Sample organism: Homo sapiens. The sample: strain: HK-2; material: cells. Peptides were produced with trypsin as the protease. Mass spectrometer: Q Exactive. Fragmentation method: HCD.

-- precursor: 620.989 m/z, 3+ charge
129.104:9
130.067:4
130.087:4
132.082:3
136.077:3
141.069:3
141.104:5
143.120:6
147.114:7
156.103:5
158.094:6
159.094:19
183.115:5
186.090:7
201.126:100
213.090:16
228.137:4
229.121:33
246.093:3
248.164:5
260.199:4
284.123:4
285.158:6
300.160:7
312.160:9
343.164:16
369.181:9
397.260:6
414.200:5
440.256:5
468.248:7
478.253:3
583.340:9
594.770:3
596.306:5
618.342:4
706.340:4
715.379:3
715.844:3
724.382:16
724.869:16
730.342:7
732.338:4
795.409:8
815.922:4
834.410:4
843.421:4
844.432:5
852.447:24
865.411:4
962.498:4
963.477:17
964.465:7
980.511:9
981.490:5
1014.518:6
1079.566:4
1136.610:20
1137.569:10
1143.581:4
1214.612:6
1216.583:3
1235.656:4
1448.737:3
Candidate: DINAPDVGVQGPDWHLK (99%)
Elemental formula: C83H125N23O26
Calculated monoisotopic mass: 1859.9166 Da
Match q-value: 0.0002
Protein match: Neuroblast differentiation-associated protein AHNAK (AHNAK, Q09666)
Position in protein: 2621-2637
Organism: Homo sapiens
Precursor neutral mass: 1859.945 Da
Termini: one end was not made by the enzyme
Residues the ladder does not order: D1-I2, P5-D6, P12-D13
Assignments:
ion	m/z
y1-H2O	129.104
y1-NH3	130.087
y1	147.114
int. NA-CO	158.094
immonium W	159.094
int. NA	186.090
a2	201.126
int. PD	213.090
int. IN	228.137
b2	229.121
y2	260.199
int. GVQ	285.158
int. PDV	312.160
b3	343.164
int. PDVG	369.181
y3	397.260
b4	414.200
int. PDVGV	468.248
y4	583.340
int. PDVGVQ	596.306
y11^2+	618.342
y13-H2O^2+	715.379
y13^2+	724.382
y6	795.409
y7	852.447
y8-H2O	962.498
y8-NH3	963.477
y8	980.511
y9	1079.566
y10	1136.610
y11	1235.656